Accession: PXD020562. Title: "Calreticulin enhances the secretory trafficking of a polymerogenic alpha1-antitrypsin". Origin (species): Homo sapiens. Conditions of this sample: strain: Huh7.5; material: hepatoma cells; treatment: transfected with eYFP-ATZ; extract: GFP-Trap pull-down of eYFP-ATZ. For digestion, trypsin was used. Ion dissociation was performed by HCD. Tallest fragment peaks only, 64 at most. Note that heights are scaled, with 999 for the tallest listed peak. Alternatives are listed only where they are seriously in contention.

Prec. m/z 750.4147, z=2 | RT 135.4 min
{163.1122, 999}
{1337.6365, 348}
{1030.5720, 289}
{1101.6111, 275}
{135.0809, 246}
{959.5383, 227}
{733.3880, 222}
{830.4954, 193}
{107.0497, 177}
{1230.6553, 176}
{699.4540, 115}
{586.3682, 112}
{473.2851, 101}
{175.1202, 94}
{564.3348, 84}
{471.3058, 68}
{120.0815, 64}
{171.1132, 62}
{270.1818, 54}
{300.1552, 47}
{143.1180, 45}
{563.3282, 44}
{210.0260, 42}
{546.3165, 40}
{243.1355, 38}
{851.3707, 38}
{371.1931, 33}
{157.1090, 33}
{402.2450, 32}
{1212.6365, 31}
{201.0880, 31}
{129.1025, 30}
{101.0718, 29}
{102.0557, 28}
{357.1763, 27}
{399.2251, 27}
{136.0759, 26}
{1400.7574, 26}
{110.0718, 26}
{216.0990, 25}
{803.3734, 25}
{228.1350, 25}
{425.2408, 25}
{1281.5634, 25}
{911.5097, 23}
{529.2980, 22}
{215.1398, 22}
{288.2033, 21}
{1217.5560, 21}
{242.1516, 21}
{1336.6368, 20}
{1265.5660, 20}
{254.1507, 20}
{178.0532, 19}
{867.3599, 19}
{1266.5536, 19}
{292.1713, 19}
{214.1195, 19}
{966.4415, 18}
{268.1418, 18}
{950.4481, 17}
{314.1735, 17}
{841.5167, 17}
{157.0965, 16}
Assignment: VGIEAAEMLLANLR
ID confidence: very strong
Mods: none
Chemical formula: C65H114N18O20S
Calculated monoisotopic mass: 1498.8177 Da
Explained intensity: 39%
Bond coverage: 13 of 13
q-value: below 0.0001
From protein: RNA 3'-terminal phosphate cyclase (RTCA, O00442)
Position in protein: 273-286
Taxon: Homo sapiens
Residues whose order the peaks leave open: none
Identified fragments: {"y_9": 1030.5720, "y_10": 1101.6111, "y_8": 959.5383, "y_7": 830.4954, "y_11": 1230.6553, "y_6": 699.4540, "y_5": 586.3682, "y_4": 473.2851, "y_1": 175.1202, "b_3": 270.1818, "internal GIE": 300.1552, "internal GIEA": 371.1931, "y_1-H2O": 157.1090, "y_3": 402.2450, "b_12": 1212.6365, "a_2": 129.1025, "imm(E)": 102.0557, "b_4": 399.2251, "y_13": 1400.7574, "y_2": 288.2033, "internal IEA": 314.1735, "b_2": 157.0965}